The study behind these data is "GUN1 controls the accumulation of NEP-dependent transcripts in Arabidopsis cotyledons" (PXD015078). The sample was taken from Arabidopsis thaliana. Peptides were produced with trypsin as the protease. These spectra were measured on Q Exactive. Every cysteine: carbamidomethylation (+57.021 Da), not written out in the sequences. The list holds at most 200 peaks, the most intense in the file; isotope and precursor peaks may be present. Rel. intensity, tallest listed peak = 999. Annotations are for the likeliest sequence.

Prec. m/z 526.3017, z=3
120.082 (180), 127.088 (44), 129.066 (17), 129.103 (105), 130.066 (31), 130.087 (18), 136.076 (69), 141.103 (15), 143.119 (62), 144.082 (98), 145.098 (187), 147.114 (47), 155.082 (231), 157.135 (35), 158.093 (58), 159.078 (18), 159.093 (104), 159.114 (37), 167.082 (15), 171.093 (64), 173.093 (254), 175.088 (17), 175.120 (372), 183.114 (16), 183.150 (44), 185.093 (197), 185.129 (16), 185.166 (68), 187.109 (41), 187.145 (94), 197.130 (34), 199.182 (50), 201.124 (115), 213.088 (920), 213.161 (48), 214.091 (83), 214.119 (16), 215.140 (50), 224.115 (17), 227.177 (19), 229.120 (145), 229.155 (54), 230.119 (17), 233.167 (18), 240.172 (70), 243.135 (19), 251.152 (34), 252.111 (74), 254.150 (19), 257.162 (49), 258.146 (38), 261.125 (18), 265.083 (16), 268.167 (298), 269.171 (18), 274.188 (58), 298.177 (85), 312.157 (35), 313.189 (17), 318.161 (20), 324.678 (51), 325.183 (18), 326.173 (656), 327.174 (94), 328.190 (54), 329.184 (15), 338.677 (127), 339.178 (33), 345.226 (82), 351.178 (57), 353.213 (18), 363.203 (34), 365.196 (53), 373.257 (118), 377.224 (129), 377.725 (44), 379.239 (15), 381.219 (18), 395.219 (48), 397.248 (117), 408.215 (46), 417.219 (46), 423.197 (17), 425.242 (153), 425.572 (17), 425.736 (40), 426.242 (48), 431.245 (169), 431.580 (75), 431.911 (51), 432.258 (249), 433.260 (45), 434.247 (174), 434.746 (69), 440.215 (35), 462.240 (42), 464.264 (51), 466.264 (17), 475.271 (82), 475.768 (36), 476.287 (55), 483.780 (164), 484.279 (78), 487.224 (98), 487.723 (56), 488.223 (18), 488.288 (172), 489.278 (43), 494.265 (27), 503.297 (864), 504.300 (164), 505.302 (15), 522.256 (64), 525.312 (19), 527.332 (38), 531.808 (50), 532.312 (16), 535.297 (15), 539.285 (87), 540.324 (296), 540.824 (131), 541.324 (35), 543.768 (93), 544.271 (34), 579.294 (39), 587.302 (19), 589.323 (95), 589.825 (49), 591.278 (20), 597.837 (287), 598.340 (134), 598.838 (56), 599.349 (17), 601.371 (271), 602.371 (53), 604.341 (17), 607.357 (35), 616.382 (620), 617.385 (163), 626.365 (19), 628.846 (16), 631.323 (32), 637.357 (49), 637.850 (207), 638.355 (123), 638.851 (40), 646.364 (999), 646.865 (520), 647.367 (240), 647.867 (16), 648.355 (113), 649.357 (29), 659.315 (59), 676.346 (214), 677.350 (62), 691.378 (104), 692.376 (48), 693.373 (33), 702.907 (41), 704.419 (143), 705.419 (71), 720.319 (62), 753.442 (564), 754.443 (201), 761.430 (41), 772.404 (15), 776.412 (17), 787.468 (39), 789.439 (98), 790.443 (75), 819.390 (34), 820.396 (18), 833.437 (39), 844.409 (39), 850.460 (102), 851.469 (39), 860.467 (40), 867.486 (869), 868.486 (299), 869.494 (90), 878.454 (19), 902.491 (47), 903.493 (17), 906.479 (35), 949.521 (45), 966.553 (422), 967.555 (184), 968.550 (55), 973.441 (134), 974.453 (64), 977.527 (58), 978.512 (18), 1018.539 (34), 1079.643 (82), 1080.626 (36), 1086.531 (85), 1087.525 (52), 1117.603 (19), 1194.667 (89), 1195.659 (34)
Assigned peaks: 175.120: y1 +R, 274.188: y2 +V, 345.226: y3 +A, 432.258: y4 +S, 503.297: y5 +A, 616.382: y6 +L, 753.442: y7 +H, 377.224: y7^2+, 867.486: y8 +N, 434.247: y8^2+, 966.553: y9 +V, 483.780: y9^2+, 1079.643: y10 +I, 540.324: y10^2+, 1194.667: y11 +D, 597.837: y11^2+, 646.364: y12^2+ +P, 431.245: y12^3+, 702.907: y13^2+ +I, 173.093: b2 +AT, 158.093: y1-17, 257.162: y2-17, 850.460: y8-17, 425.242: y8-18^2+, 425.736: y8-17^2+, 949.521: y9-17, 475.271: y9-17^2+, 531.808: y10-17^2+, 589.323: y11-17^2+, 637.357: y12-18^2+, 637.850: y12-17^2+, 155.082: b2-18, 268.167: b3-18, 145.098: a2, 157.135: int LA-28, 159.078: int AS, 185.093: int PD-28, 185.129: int LA, 185.166: int IV-28, 187.145: int TI-28, 197.130: int TI-18, 201.124: int DI-28, 213.088: int PD, 213.161: int IV, 214.119: int VN, 215.140: int TI, 224.115: int NH-28, 229.120: int DI, 251.152: int HL, 252.111: int NH, 258.146: int SAV, 326.173: int IPD, 328.190: int DIV, 329.184: int ASAV, 351.178: int VNH, 365.196: int NHL, 464.264: int IVNH, 539.285: int PDIVN, 676.346: int PDIVNH, 214.091: int PD iso1, 269.171: b3-18 iso1, 327.174: int IPD iso1, 377.725: y7^2+ iso1, 431.580: y12^3+ iso1, 431.911: y12^3+ iso2, 433.260: y4 iso1, 434.746: y8^2+ iso1, 475.768: y9-17^2+ iso1, 484.279: y9^2+ iso1, 504.300: y5 iso1, 505.302: y5 iso2, 532.312: y10-17^2+ iso1, 540.824: y10^2+ iso1, 541.324: y10^2+ iso2, 589.825: y11-17^2+ iso1, 598.340: y11^2+ iso1, 598.838: y11^2+ iso2, 617.385: y6 iso1, 638.355: y12-17^2+ iso1, 638.851: y12-17^2+ iso2, 646.865: y12^2+ iso1, 647.367: y12^2+ iso2, 647.867: y12^2+ iso3, 677.350: int PDIVNH iso1, 754.443: y7 iso1, 851.469: y8-17 iso1, 868.486: y8 iso1, 869.494: y8 iso2, 967.555: y9 iso1, 968.550: y9 iso2
Shortlist:
1) ATIPDIVNHLASAVR: 0.99
Modifications: none
Chemical formula: C69H117N21O21
Calculated mass: 1575.8733 Da
Error: +6.3 ppm
Intensity explained: 73%
Bonds covered: 13 of 14
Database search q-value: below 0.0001
Observed mass: 1575.883 Da
Residues the ladder does not order: A1-T2